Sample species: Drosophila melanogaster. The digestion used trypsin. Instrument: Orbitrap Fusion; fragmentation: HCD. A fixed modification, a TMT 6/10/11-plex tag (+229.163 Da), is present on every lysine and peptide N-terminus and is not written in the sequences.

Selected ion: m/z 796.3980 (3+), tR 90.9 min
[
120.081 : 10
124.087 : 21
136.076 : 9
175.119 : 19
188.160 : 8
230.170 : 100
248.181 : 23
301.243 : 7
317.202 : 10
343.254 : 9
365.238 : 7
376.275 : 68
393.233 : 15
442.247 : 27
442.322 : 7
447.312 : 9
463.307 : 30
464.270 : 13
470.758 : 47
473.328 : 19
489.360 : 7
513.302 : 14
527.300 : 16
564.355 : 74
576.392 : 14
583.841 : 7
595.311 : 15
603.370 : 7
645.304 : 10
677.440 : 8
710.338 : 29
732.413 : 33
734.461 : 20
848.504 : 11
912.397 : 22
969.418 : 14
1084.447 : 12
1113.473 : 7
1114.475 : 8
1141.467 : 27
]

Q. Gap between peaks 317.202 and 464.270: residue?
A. They sit 147.068 apart, and that matches phenylalanine (F) (residue mass 147.068).

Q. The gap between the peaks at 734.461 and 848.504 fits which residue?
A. The two peaks differ by 114.043; this matches asparagine (N), residue mass 114.043.

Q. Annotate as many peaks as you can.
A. 376.28 is y1, 463.31 is y2, 564.36 is y3, 677.44 is y4, 734.46 is y5, 848.50 is y6, 317.20 is b1, 464.27 is b2, 595.31 is b3, 710.34 is b4, 912.40 is b6, 969.42 is b7, 1084.45 is b8, 1141.47 is b9, 1113.47 is a9, 120.08 is Imm-F, 230.17 is cleaved tag, 1114.48 is a9 M+1

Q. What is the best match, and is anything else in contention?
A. SFMDSDGDGIGDLNGITSK
Confidence: very high

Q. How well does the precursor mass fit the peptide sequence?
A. The m/z should be 796.3982 in theory, so the error is -0.3 ppm.

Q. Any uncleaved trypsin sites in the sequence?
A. Missed sites: 0.